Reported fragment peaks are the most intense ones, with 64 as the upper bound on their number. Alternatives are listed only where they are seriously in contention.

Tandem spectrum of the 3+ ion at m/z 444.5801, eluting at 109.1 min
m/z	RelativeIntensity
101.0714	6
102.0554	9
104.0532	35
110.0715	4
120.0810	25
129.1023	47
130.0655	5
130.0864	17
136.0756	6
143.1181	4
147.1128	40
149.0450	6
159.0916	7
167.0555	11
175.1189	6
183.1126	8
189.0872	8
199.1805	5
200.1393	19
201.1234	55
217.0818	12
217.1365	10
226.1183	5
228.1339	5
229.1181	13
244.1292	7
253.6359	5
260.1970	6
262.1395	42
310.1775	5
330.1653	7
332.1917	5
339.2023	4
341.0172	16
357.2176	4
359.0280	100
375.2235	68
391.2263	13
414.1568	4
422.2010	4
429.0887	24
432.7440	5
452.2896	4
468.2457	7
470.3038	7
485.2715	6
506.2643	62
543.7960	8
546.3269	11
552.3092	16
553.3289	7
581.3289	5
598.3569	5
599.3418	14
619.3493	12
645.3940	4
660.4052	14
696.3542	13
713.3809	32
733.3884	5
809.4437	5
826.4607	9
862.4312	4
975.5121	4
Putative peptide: DLKLENLMLDK [medium]; alternatively DIKLENLMLDK [very low]
Measured neutral mass: 1330.718 Da
Peaks accounted for (top candidate):
mz,ion
102.0554,Imm-E
104.0532,Imm-M
129.1023,y1-H2O
130.0864,y1-NH3
147.1128,y1
200.1393,internal NL-CO
201.1234,a2
228.1339,internal NL
229.1181,b2
244.1292,y2-H2O
253.6359,y4^2
262.1395,y2
310.1775,y5^2
339.2023,b3-H2O
357.2176,b3
375.2235,y3
452.2896,b4-H2O
485.2715,internal KLEN
506.2643,y4
543.7960,y9-NH3^2
552.3092,y9^2
581.3289,b5-H2O
599.3418,b5
619.3493,y5
696.3542,b6-NH3
713.3809,b6
733.3884,y6
809.4437,b7-NH3
826.4607,b7
862.4312,y7
975.5121,y8

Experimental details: The sample was obtained from Homo sapiens. Sample details: material: glioblastoma cell line cells. Dissociation method: HCD.